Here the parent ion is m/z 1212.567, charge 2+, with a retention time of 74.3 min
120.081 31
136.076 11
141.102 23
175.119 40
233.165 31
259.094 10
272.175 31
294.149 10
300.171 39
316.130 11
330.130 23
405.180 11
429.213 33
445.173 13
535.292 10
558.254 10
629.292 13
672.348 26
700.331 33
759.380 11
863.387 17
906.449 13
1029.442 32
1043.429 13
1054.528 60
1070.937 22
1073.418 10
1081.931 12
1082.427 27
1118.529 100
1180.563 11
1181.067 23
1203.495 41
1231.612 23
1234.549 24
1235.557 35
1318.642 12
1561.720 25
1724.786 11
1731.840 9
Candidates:
- LWEEAAYDQSLPDFSHIQM[Oxidation]K: 99%
Chemical formula: C109H158N26O35S
Monoisotopic mass: 2423.1104 Da
Explained intensity: 67%
Organism: Homo sapiens
Neutral mass: 2423.119 Da
Stretches of unproven order: L1-W2, D8-Q9, P12-D13, I17-Q18, M19-K20
Fragment matches:
mz,ion
1118.529,y9
1054.528,y9-CH4SO
300.171,b2
700.331,b6
429.213,b3
272.175,a2
120.081,immonium F
672.348,y5
1561.720,y13
1181.067,parent-CH4SO++ iso1
1231.612,y10
330.130,internal EEA
863.387,b7
906.449,y7
629.292,b5
445.173,internal WEE
1318.642,y11
1724.786,y14
405.180,y3-NH3
759.380,y6
136.076,immonium Y
316.130,internal WE
1180.563,parent-CH4SO++
294.149,y2
558.254,b4
259.094,internal EE
535.292,y4
1731.840,y15-CH4SO

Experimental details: The analysed material came from Homo sapiens. The digesting enzyme was trypsin. MS/MS fragmentation: HCD.